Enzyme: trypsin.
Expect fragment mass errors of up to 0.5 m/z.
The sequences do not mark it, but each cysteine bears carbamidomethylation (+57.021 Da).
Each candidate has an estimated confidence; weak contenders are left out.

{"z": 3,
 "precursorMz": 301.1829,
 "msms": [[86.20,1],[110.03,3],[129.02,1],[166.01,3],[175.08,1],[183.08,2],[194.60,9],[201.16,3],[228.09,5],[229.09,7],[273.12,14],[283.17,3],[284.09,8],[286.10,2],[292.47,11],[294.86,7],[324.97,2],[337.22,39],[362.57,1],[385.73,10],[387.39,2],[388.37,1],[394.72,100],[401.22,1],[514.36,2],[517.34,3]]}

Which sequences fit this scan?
{"IDGVEIKK": "98%"}

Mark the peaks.
194.60,y3^2 +IKK
517.34,y4 +E
337.22,y6^2 +GV
394.72,y7^2 +D
229.09,b2 +ID
286.10,b3 +G
385.73,y7-H2O^2
201.16,a2

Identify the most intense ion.
The identity of the m/z 394.72 peak is y7^2: the last 7 residues (DGVEIKK), charge 2+.

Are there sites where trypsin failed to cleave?
1, namely after K7.

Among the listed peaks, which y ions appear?
y3, y4, y6 and y7.